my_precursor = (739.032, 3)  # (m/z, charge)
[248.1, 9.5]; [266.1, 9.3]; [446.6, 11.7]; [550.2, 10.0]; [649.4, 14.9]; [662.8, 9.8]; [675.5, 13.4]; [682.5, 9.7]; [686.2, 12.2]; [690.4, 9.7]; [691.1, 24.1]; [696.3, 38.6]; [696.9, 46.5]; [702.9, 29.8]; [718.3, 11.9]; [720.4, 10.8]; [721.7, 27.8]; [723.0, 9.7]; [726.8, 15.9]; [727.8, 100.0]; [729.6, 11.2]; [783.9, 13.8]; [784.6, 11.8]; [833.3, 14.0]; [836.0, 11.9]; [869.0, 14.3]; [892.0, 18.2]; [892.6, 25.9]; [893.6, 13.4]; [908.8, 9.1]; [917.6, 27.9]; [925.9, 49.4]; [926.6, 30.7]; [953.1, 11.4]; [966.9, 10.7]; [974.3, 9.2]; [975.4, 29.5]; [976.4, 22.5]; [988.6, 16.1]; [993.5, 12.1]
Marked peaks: 682.5 y6, 892.6 y8, 993.5 y9, 726.8 y13 2+, 783.9 y14 2+, 833.3 y15 2+, 869.0 y16 2+, 925.9 y17 2+, 696.3 y19 3+, 266.1 b3, 550.2 b6, 649.4 b7, 836.0 b16 2+, 917.6 b17 2+, 953.1 b18 2+, 988.6 b19 2+, 248.1 b3-H2O, 662.8 y12 2+ or b13 2+, 893.6 y8 M+1
Candidate peptides:
#1 GAHVNAVNQNGC[Carbamidomethyl]TPLHYAASK[Label:13C(6)] (99%)
Formula: C87[13C]6H145N31O30S
Monoisotopic mass: 2214.0696 Da
Explained intensity: 42%
Bonds covered: 14 of 20
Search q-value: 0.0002
Protein match: 26S proteasome non-ATPase regulatory subunit 10 (Psmd10, Q9Z2X2)
Organism: Mus musculus

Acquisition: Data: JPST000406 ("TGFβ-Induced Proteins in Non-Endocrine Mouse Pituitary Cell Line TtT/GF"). Sample species: Mus musculus. The peptides come from proteins digested with trypsin. The spectra were recorded on LTQ Orbitrap. MS2 resolution: low (0.5 m/z tolerance).